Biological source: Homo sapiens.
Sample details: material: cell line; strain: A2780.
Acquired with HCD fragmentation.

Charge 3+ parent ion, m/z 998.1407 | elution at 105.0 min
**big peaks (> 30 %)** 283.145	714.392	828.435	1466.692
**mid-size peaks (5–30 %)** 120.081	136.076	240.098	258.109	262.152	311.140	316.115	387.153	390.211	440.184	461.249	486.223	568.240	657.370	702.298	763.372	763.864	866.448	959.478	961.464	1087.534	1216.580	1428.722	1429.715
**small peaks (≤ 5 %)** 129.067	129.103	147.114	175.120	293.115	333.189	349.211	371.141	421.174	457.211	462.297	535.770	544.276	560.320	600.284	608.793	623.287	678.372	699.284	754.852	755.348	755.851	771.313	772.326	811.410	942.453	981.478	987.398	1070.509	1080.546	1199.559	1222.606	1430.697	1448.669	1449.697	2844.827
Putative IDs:
1) [Acetyl]-DKFKYDDAERRFYEQMNGPVAGASR: 0.99
Molecular formula: C130H194N38O42S | Mass error: +2.3 ppm | Share of listed intensity explained: 64% | Protein match: Elongation factor 1-delta (EEF1D, P29692) | Position in protein: 14-38 | Organism: Homo sapiens | Measured neutral mass: 2991.400 Da
Labelled peaks:
283.145	int. FY-CO
828.435	y9+
714.392	y8+
959.478	y10+
390.211	y4+
461.249	y5+
763.864	y14++
136.076	Y immonium
311.140	int. FY
120.081	F immonium
657.370	y7+
1087.534	y11+
1216.580	y12+
262.152	y2+
440.184	int. FYE
258.109	int. EQ
316.115	int. DAE
568.240	int. FYEQ
240.098	int. EQ-H2O
755.851	y14-NH3++ 13C
421.174	int. YEQ
175.120	y1+
1070.509	y11-NH3+
293.115	int. YE
755.348	y14-NH3++
811.410	y9-NH3+
942.453	y10-NH3+
1199.559	y12-NH3+
129.067	int. AG
608.793	y12++
754.852	y14-H2O++
333.189	y3+
600.284	y12-NH3++
560.320	y6+
544.276	y11++